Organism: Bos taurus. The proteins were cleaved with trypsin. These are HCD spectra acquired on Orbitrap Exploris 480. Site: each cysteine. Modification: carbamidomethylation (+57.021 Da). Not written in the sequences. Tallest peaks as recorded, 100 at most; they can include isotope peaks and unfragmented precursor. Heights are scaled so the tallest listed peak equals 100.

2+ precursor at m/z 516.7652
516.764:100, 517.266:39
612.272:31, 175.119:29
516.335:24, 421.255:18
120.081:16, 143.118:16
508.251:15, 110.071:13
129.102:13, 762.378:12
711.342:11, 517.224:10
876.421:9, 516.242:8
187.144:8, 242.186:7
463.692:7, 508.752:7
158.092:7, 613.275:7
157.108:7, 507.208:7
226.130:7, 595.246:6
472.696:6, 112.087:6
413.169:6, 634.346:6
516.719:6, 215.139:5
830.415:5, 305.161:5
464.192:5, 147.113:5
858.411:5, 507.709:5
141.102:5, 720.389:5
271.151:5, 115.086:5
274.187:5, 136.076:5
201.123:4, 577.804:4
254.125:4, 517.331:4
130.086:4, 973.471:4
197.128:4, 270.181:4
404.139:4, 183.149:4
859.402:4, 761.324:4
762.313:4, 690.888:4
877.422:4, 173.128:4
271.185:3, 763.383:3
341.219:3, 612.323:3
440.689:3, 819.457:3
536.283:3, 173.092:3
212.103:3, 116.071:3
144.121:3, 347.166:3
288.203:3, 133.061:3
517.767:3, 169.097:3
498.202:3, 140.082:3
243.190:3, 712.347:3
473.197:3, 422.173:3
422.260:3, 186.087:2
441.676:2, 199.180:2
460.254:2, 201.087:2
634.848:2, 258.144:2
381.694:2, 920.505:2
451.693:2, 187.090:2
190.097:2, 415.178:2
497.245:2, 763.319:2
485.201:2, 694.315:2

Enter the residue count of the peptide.
8 residues long.

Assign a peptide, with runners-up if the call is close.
{"RNPEDVFR": "confident"}

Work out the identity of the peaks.
516.764 → p^2+
517.266 → p^2+ iso1
612.272 → b5
175.119 → y1
421.255 → y3
120.081 → immonium F
508.251 → p-NH3^2+
762.378 → y6
711.342 → b6
876.421 → y7
508.752 → p-NH3^2+ iso1
158.092 → y1-NH3
613.275 → b5 iso1
157.108 → y1-H2O
595.246 → b5-NH3
112.087 → immonium R-NH3
830.415 → a7
305.161 → y2-NH3
858.411 → b7
271.151 → b2
254.125 → b2-NH3
859.402 → y7-NH3
877.422 → y7 iso1
763.383 → y6 iso1
536.283 → y4
347.166 → b6-H2O^2+
517.767 → p^2+ iso2
712.347 → b6 iso1
422.260 → y3 iso1
381.694 → y6^2+
497.245 → b4
694.315 → b6-NH3

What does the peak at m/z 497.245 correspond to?
The ion at m/z 497.245 is b4, corresponding to the first 4 residues (RNPE), charge 1+.

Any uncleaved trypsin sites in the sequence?
1, located after R1.

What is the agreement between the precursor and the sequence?
Compared with the calculated m/z (516.7647), the error amounts to +1.0 ppm.

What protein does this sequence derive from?
DnaJ homolog subfamily B member 6 (DNAJB6, Q0III6), residues 94 to 101.